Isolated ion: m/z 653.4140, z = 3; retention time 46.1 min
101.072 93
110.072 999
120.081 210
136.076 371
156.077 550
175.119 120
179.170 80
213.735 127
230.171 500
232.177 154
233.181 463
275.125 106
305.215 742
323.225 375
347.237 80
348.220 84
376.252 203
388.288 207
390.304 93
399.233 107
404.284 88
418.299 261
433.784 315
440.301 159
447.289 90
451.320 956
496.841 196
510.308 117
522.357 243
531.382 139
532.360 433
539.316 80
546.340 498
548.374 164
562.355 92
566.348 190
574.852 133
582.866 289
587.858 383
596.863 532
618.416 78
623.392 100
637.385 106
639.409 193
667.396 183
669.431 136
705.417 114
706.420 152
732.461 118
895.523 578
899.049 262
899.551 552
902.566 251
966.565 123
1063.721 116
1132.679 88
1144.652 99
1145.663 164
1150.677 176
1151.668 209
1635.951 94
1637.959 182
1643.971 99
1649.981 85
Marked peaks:
* 451.320 = y1
* 305.215 = cleaved tag
* 895.523 = y5
* 532.360 = b5^2+
* 522.357 = y2
* 120.081 = imm F
* 376.252 = b1
* 496.841 = b4^2+
* 440.301 = b3^2+
* 669.431 = y3
* 966.565 = y6
* 1063.721 = b5
* 447.289 = b2
Putative peptide: (+304.21)-AAK(+304.21)LAPEFAK(+304.21) [near certain]
Mods: a TMTpro tag on the N-terminus, a TMTpro tag on K3 and a TMTpro tag on K10; Formula: C73[13C]21H155N15[15N]6O22; Share of listed intensity explained: 27%; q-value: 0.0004; Species: Homo sapiens; Stretches of unproven order: P6-E7

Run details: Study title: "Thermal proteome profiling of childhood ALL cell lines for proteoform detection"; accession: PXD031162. Species of origin: Homo sapiens. The sample: material: cells; health: childhood B cell precursor acute lymphoblastic leukemia; extract: soluble protein after heat treatment; fraction: 55. Proteins were subjected to digestion with trypsin. Tandem mass spectra were obtained on Q Exactive HF by means of HCD fragmentation.